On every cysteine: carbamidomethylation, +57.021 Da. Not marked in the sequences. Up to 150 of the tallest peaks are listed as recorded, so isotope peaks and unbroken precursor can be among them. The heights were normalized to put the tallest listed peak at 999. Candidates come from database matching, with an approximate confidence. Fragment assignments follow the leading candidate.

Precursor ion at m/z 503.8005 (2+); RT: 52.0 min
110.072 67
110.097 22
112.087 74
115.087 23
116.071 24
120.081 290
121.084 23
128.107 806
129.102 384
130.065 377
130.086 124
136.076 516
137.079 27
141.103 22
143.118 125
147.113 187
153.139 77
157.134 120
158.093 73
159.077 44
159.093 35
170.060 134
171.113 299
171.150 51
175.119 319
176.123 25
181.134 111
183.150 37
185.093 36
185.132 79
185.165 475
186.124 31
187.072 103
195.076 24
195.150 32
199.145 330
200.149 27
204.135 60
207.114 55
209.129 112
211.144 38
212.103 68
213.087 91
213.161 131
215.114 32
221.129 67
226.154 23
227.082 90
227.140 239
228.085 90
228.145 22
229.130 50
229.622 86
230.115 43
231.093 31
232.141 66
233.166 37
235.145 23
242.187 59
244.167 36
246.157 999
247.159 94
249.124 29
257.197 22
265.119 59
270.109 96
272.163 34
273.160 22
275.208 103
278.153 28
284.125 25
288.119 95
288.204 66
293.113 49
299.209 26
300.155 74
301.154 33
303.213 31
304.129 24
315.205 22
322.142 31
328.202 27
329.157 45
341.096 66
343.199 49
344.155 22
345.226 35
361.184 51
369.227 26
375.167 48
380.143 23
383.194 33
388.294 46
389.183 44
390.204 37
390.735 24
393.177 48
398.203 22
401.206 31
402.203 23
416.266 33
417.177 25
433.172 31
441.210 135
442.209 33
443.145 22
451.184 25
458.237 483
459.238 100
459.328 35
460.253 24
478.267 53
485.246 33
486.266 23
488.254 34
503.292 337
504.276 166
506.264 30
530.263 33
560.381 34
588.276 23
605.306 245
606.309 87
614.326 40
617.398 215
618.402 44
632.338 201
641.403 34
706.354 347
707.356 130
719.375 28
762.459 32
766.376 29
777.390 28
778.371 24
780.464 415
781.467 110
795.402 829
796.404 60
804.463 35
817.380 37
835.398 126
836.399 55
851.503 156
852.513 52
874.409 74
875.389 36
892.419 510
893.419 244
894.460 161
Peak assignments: 147.113 y1+ +K; 275.208 y2+ +K; 388.294 y3+ +L; 459.328 y4+ +A; 560.381 y5+ +T; 617.398 y6+ +G; 780.464 y7+ +Y; 390.735 y7++; 851.503 y8+ +A; 227.140 b2+ +[+42.0106]-LA; 390.204 b3+ +Y; 129.102 y1-H2O+; 130.086 y1-NH3+; 257.197 y2-H2O+; 762.459 y7-H2O+; 209.129 b2-H2O+; 530.263 b5-H2O+; 128.107 a1+; 199.145 a2+; 212.103 internal-GTA-H2O; 230.115 internal-GTA; 304.129 internal-YGT-H2O; 322.142 internal-YGT; 343.199 internal-GTAL; 393.177 internal-AYGT; 136.076 Y immonium; 137.079 Y immonium M+1; 200.149 a2+ M+1; 228.145 b2+ M+1; 618.402 y6+ M+1; 781.467 y7+ M+1; 852.513 y8+ M+1
Candidate peptides:
  [+42.0106]-LAYGTALKK (80%)
Precursor neutral mass: 1005.586 Da

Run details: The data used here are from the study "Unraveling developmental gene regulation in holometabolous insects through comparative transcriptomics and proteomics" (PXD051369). The sample was obtained from Bombyx mori. Developmental time course of the silkworm Bombyx mori covering egg, larval, pupal and adult stages, profiled by paired proteomics and 3' RNA-seq from the same whole-animal samples. Five pooled replicates per timepoint were measured by label-free single-shot proteomics to characterise stage-specific protein dynamics and compare them with transcripts and with Drosophila melanogaster. Conditions of this sample: material: whole animal; time: pupa, day 3 post-pupation; stage: pupa. The enzyme used for digestion was trypsin. The fragmentation method was HCD, and the measurements were made on Orbitrap Exploris 480.